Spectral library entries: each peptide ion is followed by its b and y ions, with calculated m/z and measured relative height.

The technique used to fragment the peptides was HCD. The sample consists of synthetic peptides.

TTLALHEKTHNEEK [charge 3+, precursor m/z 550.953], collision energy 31
147.113 / 5 <y1>
203.103 / 32 <b2>
276.155 / 9 <y2>
316.187 / 3 <b3>
328.654 / 2 <y5++>
379.177 / 2 <y6++>
405.198 / 2 <y3>
443.225 / 2 <y7++>
507.746 / 3 <y8++>
519.241 / 6 <y4>
576.276 / 31 <y9++>
632.818 / 23 <y10++>
656.300 / 5 <y5>
668.336 / 52 <y11++>
688.352 / 3 <b12++>
724.878 / 100 <y12++>
752.873 / 2 <b13++>
757.348 / 7 <y6>
766.409 / 4 <b7>
775.402 / 21 <y13++>
885.442 / 5 <y7>
1014.485 / 6 <y8>
1151.544 / 2 <y9>

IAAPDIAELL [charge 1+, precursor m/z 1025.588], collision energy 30
132.102 / 5 <y1>
185.128 / 30 <b2>
245.186 / 10 <y2>
256.166 / 39 <b3>
353.218 / 4 <b4>
468.245 / 100 <b5>
581.329 / 61 <b6>
652.366 / 27 <b7>
770.429 / 44 <y7>
781.409 / 65 <b8>
841.467 / 10 <y8>
894.493 / 15 <b9>

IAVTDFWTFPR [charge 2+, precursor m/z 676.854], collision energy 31
175.119 / 9 <y1>
185.128 / 84 <b2>
272.172 / 19 <y2>
284.197 / 16 <b3>
385.245 / 7 <b4>
419.240 / 16 <y3>
500.271 / 3 <b5>
520.288 / 28 <y4>
706.367 / 40 <y5>
853.436 / 48 <y6>
968.462 / 45 <y7>
1069.510 / 100 <y8>
1168.579 / 47 <y9>
1239.616 / 25 <y10>

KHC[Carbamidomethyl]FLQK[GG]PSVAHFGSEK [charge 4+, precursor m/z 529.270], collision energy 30
147.113 / 10 <y1>
284.142 / 10 <y5++>
343.676 / 3 <b5++>
352.672 / 7 <y6++>
353.514 / 8 <y10+++>
385.203 / 4 <b8+++>
388.190 / 3 <y7++>
420.209 / 8 <y4>
426.192 / 3 <b3>
434.226 / 4 <y11+++>
437.725 / 3 <y8++>
470.915 / 2 <b11+++>
481.241 / 9 <y9++>
516.602 / 2 <b12+++>
528.774 / 15 <b7++>
529.767 / 100 <y10++>
567.277 / 19 <y5>
573.260 / 6 <b4>
616.974 / 2 <y15+++>
650.836 / 14 <y11++>
662.660 / 6 <y16+++>
670.351 / 4 <b10++>
686.344 / 9 <b5>
704.336 / 11 <y6>
705.869 / 5 <b11++>
714.865 / 2 <y12++>
771.407 / 3 <y13++>
775.373 / 12 <y7>
814.403 / 11 <b6>
874.442 / 5 <y8>
961.474 / 10 <y9>
1056.541 / 2 <b7>
1058.526 / 11 <y10>

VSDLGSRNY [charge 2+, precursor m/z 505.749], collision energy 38
182.081 / 10 <y1>
187.108 / 19 <b2>
296.124 / 3 <y2>
302.135 / 23 <b3>
415.212 / 2 <b8++>
452.225 / 4 <y3>
539.257 / 12 <y4>
596.279 / 100 <y5>
709.363 / 88 <y6>
824.390 / 59 <y7>
911.422 / 78 <y8>

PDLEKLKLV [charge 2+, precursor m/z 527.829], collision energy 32
118.086 / 14 <y1>
213.087 / 100 <b2>
231.170 / 36 <y2>
326.171 / 24 <b3>
348.700 / 1 <b6++>
359.265 / 20 <y3>
412.747 / 24 <b7++>
421.789 / 7 <y7++>
455.214 / 25 <b4>
469.289 / 71 <b8++>
472.349 / 11 <y4>
479.303 / 12 <y8++>
583.309 / 17 <b5>
600.444 / 20 <y5>
696.393 / 29 <b6>
729.487 / 18 <y6>
824.488 / 12 <b7>
842.571 / 27 <y7>
957.598 / 30 <y8>

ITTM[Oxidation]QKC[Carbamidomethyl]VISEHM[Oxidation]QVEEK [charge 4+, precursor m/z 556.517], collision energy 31
147.113 / 37 <y1>
203.103 / 11 <y3++>
215.139 / 34 <b2>
276.155 / 45 <y2>
405.198 / 13 <y3>
458.713 / 24 <y7++>
523.235 / 5 <y8++>
544.929 / 5 <y13+++>
566.751 / 26 <y9++>
591.281 / 16 <b5>
623.293 / 21 <y10++>
632.325 / 5 <y5>
636.627 / 13 <y15+++>
649.971 / 26 <b16+++>
670.309 / 84 <y16+++>
672.827 / 13 <y11++>
703.992 / 100 <y17+++>
752.842 / 18 <y12++>
779.360 / 18 <y6>
816.890 / 13 <y13++>
879.406 / 5 <b7>
880.919 / 11 <y14++>
916.419 / 5 <y7>
1132.494 / 13 <y9>

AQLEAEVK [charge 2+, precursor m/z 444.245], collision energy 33
147.113 / 20 <y1>
200.103 / 74 <b2>
246.181 / 45 <y2>
313.187 / 4 <b3>
375.224 / 9 <y3>
446.261 / 40 <y4>
575.304 / 41 <y5>
688.388 / 100 <y6>
816.446 / 3 <y7>

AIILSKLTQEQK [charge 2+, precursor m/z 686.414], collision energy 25
147.113 / 15 <y1>
185.128 / 40 <b2>
275.171 / 24 <y2>
298.213 / 78 <b3>
404.214 / 12 <y3>
411.297 / 23 <b4>
481.269 / 8 <y8++>
498.329 / 15 <b5>
532.273 / 11 <y4>
537.811 / 50 <y9++>
594.353 / 100 <y10++>
626.424 / 8 <b6>
633.320 / 29 <y5>
650.895 / 11 <y11++>
739.508 / 19 <b7>
746.404 / 51 <y6>
840.555 / 9 <b8>
874.499 / 30 <y7>
961.531 / 95 <y8>
968.614 / 10 <b9>
1074.615 / 54 <y9>
1097.656 / 22 <b10>
1187.699 / 25 <y10>
1225.715 / 11 <b11>

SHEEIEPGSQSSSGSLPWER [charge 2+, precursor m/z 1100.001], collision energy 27
175.119 / 7 <y1>
225.098 / 22 <b2>
354.141 / 18 <b3>
483.183 / 36 <b4>
587.294 / 33 <y4>
596.267 / 44 <b5>
700.378 / 6 <y5>
725.310 / 92 <b6>
737.850 / 6 <y14++>
822.363 / 4 <b7>
844.431 / 5 <y7>
931.463 / 3 <y8>
1018.495 / 4 <y9>
1105.527 / 7 <y10>
1233.586 / 5 <y11>
1377.639 / 4 <y13>
1474.692 / 100 <y14>
1603.735 / 28 <y15>
1612.708 / 8 <b16>
1716.819 / 6 <y16>
1845.861 / 4 <y17>
1974.904 / 3 <y18>

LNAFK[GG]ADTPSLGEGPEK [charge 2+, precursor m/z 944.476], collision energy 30
147.113 / 3 <y1>
228.134 / 30 <b2>
299.171 / 49 <b3>
373.208 / 9 <y3>
430.230 / 38 <y4>
446.240 / 9 <b4>
559.272 / 9 <y5>
616.294 / 33 <y6>
688.378 / 18 <b5>
721.860 / 22 <y13++>
729.378 / 10 <y7>
759.415 / 8 <b6>
795.394 / 20 <y14++>
816.410 / 7 <y8>
830.912 / 11 <y15++>
874.442 / 6 <b7>
887.934 / 11 <y16++>
913.463 / 85 <y9>
975.489 / 10 <b8>
1014.510 / 46 <y10>
1129.537 / 52 <y11>
1200.574 / 100 <y12>
1442.712 / 25 <y13>
1589.781 / 6 <y14>
1660.818 / 2 <y15>

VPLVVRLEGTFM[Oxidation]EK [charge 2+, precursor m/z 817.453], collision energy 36
147.113 / 100 <y1>
197.128 / 74 <b2>
276.155 / 66 <y2>
310.213 / 78 <b3>
409.281 / 38 <b4>
423.191 / 28 <y3>
508.349 / 8 <b5>
606.361 / 10 <b11++>
664.450 / 30 <b6>
728.328 / 20 <y6>
767.919 / 62 <y13++>
970.455 / 8 <y8>
1064.646 / 48 <b10>
1211.715 / 62 <b11>
1324.693 / 12 <y11>